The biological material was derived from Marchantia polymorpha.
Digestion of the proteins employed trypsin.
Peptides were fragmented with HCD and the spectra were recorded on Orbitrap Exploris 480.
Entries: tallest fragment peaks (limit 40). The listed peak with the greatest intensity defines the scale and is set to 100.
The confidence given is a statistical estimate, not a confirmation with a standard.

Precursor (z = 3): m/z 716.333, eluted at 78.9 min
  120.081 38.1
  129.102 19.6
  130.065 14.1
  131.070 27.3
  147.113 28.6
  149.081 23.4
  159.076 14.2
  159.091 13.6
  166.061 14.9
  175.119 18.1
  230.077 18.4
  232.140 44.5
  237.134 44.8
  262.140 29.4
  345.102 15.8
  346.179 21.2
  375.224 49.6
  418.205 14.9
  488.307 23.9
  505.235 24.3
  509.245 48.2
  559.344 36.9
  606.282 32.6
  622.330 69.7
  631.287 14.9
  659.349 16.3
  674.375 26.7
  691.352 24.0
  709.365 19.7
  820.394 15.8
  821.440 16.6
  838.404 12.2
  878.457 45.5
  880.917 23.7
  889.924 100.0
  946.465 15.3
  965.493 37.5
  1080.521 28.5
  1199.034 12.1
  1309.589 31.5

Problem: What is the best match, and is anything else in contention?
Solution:
#1 VHGTNISEGGDDSGFDALLDK (confidence 0.99)

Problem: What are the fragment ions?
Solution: immonium F = 120.081, y1-H2O = 129.102, y1 = 147.113, int. GT = 159.076, int. GGD = 230.077, b2 = 237.134, y2 = 262.140, int. GGDD = 345.102, b7-H2O++ = 346.179, y3 = 375.224, y4 = 488.307, b5 = 509.245, y5 = 559.344, b6 = 622.330, y6 = 674.375, b7-H2O = 691.352, b7 = 709.365, b8-H2O = 820.394, y7 = 821.440, b8 = 838.404, y8 = 878.457, y9 = 965.493, y10 = 1080.521, y13 = 1309.589

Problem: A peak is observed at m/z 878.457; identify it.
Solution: The signal at m/z 878.457 corresponds to y8, namely the last 8 residues (GFDALLDK), charge 1+.